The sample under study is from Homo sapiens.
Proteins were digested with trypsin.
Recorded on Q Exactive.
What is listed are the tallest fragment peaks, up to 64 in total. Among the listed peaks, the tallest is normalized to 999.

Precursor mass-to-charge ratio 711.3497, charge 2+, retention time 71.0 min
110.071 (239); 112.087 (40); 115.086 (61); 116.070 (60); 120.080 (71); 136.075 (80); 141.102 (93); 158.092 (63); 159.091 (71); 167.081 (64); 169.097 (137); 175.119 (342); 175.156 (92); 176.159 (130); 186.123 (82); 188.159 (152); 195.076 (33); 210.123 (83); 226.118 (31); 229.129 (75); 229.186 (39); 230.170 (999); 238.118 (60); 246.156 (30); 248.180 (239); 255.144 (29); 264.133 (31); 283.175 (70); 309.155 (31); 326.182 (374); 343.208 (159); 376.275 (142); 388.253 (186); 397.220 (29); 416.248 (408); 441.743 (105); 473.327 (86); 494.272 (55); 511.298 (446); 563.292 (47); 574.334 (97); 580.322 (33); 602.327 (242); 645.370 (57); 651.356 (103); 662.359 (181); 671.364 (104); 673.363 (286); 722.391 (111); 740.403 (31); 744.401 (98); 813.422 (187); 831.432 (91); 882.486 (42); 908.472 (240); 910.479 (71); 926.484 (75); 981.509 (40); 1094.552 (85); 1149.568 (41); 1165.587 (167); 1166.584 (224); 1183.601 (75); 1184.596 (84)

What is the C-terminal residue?
Arginine, symbol R.

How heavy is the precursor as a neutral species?
(m/z − 1.00728) × 2 = 1420.685 Da.

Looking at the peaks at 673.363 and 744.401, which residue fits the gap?
Spacing 71.038 -> alanine (A), residue mass 71.037.

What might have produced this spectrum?
  [TMT6plex]-WWAAS[Phospho]PAPAR [99%]

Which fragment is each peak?
112.087: imm(R-NH3)
141.102: int PA-CO
158.092: y1-NH3
159.091: imm(W)
169.097: int PA
175.119: y1
229.129: y2-NH3
230.170: intact tag
246.156: y2
326.182: y3-NH3
343.208: y3
388.253: a1
397.220: y4-NH3
416.248: b1
494.272: y5-NH3
511.298: y5
574.334: a2
580.322: y6-H3PO4
602.327: b2
645.370: a3
651.356: y7-H3PO4
662.359: parent-H3PO4^2+
673.363: b3
722.391: y8-H3PO4
744.401: b4
813.422: b5-H3PO4
908.472: y9-H3PO4
910.479: b6-H3PO4
981.509: b7-H3PO4

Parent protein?
LEM domain-containing protein 2 (LEMD2, Q8NC56), residues 162 to 171.

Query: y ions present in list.
y1, y2, y3 and y5.

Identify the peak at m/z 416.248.
m/z 416.248, ion b1, the first residue (W), charge 1+.